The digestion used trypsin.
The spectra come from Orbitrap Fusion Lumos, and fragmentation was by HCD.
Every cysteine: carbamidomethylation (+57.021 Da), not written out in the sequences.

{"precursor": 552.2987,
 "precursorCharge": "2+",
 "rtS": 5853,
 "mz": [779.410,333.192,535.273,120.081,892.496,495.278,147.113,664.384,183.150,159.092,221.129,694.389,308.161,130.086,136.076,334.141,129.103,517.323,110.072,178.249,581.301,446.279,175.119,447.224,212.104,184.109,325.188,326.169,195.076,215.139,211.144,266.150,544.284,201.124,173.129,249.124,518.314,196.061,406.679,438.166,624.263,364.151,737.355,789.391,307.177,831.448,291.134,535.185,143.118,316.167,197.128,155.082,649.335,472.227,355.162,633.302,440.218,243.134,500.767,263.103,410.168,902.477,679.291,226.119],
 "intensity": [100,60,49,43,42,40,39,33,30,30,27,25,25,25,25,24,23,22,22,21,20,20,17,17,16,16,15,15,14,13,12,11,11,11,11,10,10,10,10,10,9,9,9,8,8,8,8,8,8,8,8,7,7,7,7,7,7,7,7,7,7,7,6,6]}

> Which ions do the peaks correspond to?
147.113 (y1); 333.192 (y2); 446.279 (y3); 664.384 (y5); 779.410 (y6); 892.496 (y7); 495.278 (y8++); 212.104 (b2); 325.188 (b3); 440.218 (b4); 129.103 (y1-H2O); 130.086 (y1-NH3); 316.167 (y2-NH3); 195.076 (b2-NH3); 307.177 (b3-H2O); 308.161 (b3-NH3); 184.109 (a2); 183.150 (internal PL-CO); 211.144 (internal PL); 263.103 (internal DF); 334.141 (internal DFA); 447.224 (internal LDFA); 120.081 (immonium F); 159.092 (immonium W)

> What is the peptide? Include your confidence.
NPLDFALWK
Match confidence: 99%

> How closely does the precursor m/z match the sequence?
From the calculated m/z, 552.2978, an error of +1.6 ppm follows.

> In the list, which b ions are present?
b2, b3 and b4.

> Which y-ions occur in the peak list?
y1, y2, y3, y5, y6, y7 and y8.

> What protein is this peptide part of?
Cysteine--tRNA ligase (cysS, Q2RFM3), residues 175 to 183; the same sequence is also encoded elsewhere (other genes: 1).